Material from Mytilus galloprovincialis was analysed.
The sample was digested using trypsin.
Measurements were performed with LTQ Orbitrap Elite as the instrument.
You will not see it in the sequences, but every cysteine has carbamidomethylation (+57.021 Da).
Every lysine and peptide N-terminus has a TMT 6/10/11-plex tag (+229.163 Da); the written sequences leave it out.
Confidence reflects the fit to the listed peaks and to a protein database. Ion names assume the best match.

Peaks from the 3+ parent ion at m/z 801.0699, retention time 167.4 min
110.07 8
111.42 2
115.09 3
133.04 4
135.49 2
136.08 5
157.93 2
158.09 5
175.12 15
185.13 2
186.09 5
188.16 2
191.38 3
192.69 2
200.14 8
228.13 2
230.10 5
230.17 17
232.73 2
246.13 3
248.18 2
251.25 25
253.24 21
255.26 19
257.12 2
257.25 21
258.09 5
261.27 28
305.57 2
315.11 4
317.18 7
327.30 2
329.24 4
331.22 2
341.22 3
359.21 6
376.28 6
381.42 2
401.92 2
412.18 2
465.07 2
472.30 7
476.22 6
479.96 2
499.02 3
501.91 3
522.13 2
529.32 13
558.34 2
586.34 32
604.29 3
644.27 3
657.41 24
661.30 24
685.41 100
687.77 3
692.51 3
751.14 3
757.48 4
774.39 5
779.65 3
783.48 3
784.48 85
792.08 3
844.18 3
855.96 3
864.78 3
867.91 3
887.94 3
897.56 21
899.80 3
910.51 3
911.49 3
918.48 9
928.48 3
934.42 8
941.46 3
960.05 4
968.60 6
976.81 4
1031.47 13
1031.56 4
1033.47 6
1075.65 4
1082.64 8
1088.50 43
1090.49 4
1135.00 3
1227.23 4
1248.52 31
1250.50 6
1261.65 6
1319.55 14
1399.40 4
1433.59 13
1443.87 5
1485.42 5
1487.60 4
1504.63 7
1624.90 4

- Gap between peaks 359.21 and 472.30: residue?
  The spacing of 113.09 matches leucine or isoleucine (L/I), whose residue mass is 113.08.

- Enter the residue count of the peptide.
  Residues: 20.

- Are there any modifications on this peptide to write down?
  No, none to report.

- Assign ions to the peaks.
  y1 +R = 175.12 | y3 +WD = 476.22 | y4 +Q = 604.29 | y5 +G = 661.30 | y6 +I = 774.39 | y7 +C = 934.42 | y8 +P = 1031.47 | y9 +G = 1088.50 | y10 +C = 1248.52 | y11 +A = 1319.55 | y12 +N = 1433.59 | y13 +A = 1504.63 | b1 +E = 359.21 | b2 +I = 472.30 | b3 +G = 529.32 | b4 +G = 586.34 | b5 +V = 685.41 | b6 +V = 784.48 | b7 +L = 897.56 | b8 +A = 968.60 | b9 +N = 1082.64 | y1-NH3 = 158.09 | y5-NH3 = 644.27 | y13-NH3 = 1487.60 | a1 = 331.22 | a4 = 558.34 | a5 = 657.41 | int. LA = 185.13 | int. AN = 186.09 | int. IGG = 228.13 | int. PC-CO = 230.10 | int. ANA = 257.12 | int. PC = 258.09 | int. CGP = 315.11 | immonium C(cam) = 133.04 | whole tag = 230.17

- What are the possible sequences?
  EIGGVVLANACGPCIGQWDR (0.99)

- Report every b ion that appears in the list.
  b1, b2, b3, b4, b5, b6, b7, b8 and b9.